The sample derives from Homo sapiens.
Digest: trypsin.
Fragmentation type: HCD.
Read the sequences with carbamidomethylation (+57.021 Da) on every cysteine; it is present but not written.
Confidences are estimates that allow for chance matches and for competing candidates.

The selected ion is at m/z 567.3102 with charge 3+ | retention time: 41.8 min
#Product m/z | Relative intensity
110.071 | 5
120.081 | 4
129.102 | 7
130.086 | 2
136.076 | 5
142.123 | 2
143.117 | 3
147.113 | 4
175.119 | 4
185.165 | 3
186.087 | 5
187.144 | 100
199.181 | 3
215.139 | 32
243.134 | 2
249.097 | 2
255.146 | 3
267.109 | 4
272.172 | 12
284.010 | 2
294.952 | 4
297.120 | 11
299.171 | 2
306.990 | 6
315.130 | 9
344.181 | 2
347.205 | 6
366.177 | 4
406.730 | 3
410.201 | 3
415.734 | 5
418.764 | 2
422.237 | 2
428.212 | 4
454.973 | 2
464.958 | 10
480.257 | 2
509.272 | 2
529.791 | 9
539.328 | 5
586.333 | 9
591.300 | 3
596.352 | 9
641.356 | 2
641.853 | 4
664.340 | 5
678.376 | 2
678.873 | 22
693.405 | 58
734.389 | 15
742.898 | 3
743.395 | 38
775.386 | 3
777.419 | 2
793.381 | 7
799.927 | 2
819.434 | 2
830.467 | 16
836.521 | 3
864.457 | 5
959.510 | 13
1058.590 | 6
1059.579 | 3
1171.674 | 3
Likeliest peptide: TLEGQLVQ(+0.98)HPGPGIPR
Est. probability: 99%
Mods: deamidation on Q8
Elemental formula: C75H122N22O23
Calculated mass: 1698.9053 Da
Error: +2.0 ppm
Explained intensity: 77%
Neutral mass: 1698.909 Da
Interpreted peaks: 110.071 immonium H; 175.119 y(1); 186.087 internal-GQ; 187.144 a(2); 215.139 b(2); 243.134 internal-LE; 255.146 y(2)-NH3; 267.109 internal-Q(+0.98)H; 272.172 y(2); 297.120 internal-EGQ-H2O; 299.171 internal-GQL; 315.130 internal-EGQ; 344.181 b(3); 347.205 y(7)++; 366.177 internal-VQ(+0.98)H; 415.734 y(8)++; 422.237 internal-PGPGI; 428.212 internal-LEGQ; 480.257 y(9)++; 529.791 y(10)++; 539.328 y(5); 586.333 y(11)++; 596.352 y(6); 641.853 y(12)-NH3++; 678.873 y(13)++; 693.405 y(7); 734.389 y(14)-H2O++; 743.395 y(14)++; 830.467 y(8); 959.510 y(9)